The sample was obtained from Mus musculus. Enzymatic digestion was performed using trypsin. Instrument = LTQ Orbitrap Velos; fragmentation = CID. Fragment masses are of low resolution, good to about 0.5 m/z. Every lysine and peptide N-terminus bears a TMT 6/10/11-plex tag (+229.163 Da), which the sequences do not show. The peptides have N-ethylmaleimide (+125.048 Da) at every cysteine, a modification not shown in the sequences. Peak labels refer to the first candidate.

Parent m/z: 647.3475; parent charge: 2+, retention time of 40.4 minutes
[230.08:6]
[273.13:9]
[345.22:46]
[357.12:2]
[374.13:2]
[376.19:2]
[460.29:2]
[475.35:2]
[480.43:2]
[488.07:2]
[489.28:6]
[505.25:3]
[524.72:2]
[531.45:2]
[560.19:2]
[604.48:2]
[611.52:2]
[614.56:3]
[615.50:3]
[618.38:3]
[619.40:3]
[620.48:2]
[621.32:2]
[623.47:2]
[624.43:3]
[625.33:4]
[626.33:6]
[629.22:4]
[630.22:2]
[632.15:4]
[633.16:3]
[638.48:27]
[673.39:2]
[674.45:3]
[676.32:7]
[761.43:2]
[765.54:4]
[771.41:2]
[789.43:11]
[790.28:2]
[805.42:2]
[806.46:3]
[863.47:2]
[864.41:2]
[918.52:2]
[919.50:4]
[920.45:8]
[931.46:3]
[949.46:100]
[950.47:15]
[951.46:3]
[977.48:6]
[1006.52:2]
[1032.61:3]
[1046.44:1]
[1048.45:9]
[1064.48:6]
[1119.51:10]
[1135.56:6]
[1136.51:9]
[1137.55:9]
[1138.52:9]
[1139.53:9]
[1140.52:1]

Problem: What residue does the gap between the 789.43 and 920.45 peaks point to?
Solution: Gap: 131.02 | Match: methionine (M) | Residue mass: 131.04

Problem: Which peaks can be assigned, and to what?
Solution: y4 = 374.13 | y5 +M = 505.25 | y6 +L = 618.38 | y9 +PSF = 949.46 | y9^2 = 475.35 | b1 +D = 345.22 | b4 +PSF = 676.32 | b5 +L = 789.43 | b6 +M = 920.45 | b7 +G = 977.48 | b8 +A = 1048.45 | b9 +A = 1119.51 | y9-H2O = 931.46 | b5-H2O = 771.41 | prec-H2O^2 = 638.48 | b5 M+1 = 790.28 | y9 M+1 = 950.47

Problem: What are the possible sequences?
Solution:
- DPSFLMGAAR, 0.99

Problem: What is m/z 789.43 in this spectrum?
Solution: m/z 789.43: b5, the first 5 residues (DPSFL), charge 1+.

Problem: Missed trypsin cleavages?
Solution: Zero.

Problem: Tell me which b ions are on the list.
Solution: b1, b4, b5, b6, b7, b8 and b9.